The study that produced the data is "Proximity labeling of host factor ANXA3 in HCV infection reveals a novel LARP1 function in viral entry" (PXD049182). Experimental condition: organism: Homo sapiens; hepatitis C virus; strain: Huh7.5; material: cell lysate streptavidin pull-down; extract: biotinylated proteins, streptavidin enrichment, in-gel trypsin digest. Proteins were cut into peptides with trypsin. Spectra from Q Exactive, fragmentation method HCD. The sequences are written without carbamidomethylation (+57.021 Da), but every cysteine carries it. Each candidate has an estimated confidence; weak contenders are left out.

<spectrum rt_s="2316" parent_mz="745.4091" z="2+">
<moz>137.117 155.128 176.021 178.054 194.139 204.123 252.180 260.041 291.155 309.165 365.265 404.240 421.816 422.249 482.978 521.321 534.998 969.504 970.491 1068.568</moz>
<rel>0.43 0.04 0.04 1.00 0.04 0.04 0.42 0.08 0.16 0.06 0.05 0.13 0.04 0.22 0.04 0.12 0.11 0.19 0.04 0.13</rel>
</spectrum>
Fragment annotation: y1 +K[Label:13C(6)15N(2)] = 155.128, y2 +P = 252.180, y3 +L = 365.265, y9 = 969.504, y10 +V = 1068.568, b3 +DGK[Label:13C(6)15N(2)] = 309.165, b4 +L = 422.249, b5 +V = 521.321, y1-H2O = 137.117, b3-H2O = 291.155, b4-H2O = 404.240, GK[Label:13C(6)15N(2)] internal = 194.139
Suggested sequence: DGK[Label:13C(6)15N(2)]LVSESSDVLPK[Label:13C(6)15N(2)] - 90%
Elemental formula: C51[13C]12H108N12[15N]4O24; Backbone bonds with an ion: 6 of 13; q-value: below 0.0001; Neutral mass: 1488.804 Da; Order not shown by the fragments: D1-K3, S6-V11